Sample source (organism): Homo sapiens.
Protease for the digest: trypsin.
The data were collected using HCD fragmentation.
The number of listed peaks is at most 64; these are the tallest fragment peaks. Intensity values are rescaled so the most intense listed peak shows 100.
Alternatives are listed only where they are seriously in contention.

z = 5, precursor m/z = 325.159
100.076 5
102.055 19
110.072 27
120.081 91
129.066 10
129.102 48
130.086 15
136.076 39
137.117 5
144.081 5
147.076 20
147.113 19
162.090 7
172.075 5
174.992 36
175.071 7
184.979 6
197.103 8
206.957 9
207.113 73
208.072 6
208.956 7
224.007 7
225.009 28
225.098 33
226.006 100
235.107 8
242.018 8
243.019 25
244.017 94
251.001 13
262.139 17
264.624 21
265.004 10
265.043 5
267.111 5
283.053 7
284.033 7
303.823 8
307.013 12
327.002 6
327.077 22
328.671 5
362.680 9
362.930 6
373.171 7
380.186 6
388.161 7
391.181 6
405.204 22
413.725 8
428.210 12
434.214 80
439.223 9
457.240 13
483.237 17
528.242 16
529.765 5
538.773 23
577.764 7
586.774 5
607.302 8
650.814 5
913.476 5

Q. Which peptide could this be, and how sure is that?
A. SSFSHYSGLKHEDK [99%]

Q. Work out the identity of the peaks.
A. {"120.08": "imm. F", "434.21": "y11³⁺", "207.11": "internal SF-CO", "129.10": "y1-H2O", "136.08": "imm. Y", "225.10": "internal SH", "110.07": "imm. H", "538.77": "y9²⁺", "405.20": "y10³⁺", "264.62": "y4²⁺", "147.08": "a2", "147.11": "y1", "102.06": "imm. E", "262.14": "y2", "483.24": "y12³⁺", "528.24": "y4", "130.09": "y1-NH3", "457.24": "y8²⁺", "197.10": "internal SH-CO", "235.11": "internal SF", "607.30": "y10²⁺", "413.73": "y7²⁺", "388.16": "internal SHY", "175.07": "b2", "373.17": "y3-H2O", "391.18": "y3", "328.67": "y5²⁺", "267.11": "internal HE", "650.81": "y11²⁺", "913.48": "y8", "529.77": "y9-H2O²⁺"}

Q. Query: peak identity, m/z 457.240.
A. Ion: y8²⁺. m/z: 457.240. Corresponds to the last 8 residues (SGLKHEDK), charge 2+.

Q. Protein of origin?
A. SERPINE1 mRNA-binding protein 1 (SERBP1, Q8NC51), residues 202 to 215.

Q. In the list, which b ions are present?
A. b2.

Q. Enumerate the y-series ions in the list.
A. y1, y2, y3, y4, y5, y7, y8, y9, y10, y11 and y12.